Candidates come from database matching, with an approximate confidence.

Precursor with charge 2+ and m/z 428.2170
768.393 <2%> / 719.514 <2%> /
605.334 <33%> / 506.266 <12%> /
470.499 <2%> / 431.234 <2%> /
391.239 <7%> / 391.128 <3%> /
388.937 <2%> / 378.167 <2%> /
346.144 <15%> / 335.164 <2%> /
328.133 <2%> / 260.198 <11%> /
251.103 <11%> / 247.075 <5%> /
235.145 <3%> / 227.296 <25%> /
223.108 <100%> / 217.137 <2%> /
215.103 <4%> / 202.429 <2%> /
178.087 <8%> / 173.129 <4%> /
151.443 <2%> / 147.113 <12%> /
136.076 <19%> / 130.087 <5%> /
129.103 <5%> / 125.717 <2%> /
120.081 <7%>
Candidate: SYVDMLK
Match probability: 99%
PTMs: none
Calculated mass: 854.4208 Da
Precursor mass error: -1.6 ppm
Explained intensity: 78%
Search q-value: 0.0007
Stretches of unproven order: none
Peak annotations: {"147.113": "y_1", "260.198": "y_2", "391.239": "y_3", "506.266": "y_4", "605.334": "y_5", "768.393": "y_6", "251.103": "b_2", "129.103": "y_1-H2O", "130.087": "y_1-NH3", "223.108": "a_2", "215.103": "int VD", "247.075": "int DM", "346.144": "int VDM", "378.167": "int YVD", "136.076": "immonium Y"}

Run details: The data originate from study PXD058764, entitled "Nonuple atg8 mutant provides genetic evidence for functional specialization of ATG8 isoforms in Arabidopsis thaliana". Species: Arabidopsis thaliana. The sample: strain: Col-0; material: seedlings, 7-day-old; extract: streptavidin pull-down of biotinylated proteins, on-bead trypsin digest. Proteolytic enzyme: trypsin. Run on Orbitrap Exploris 480, fragmented with HCD.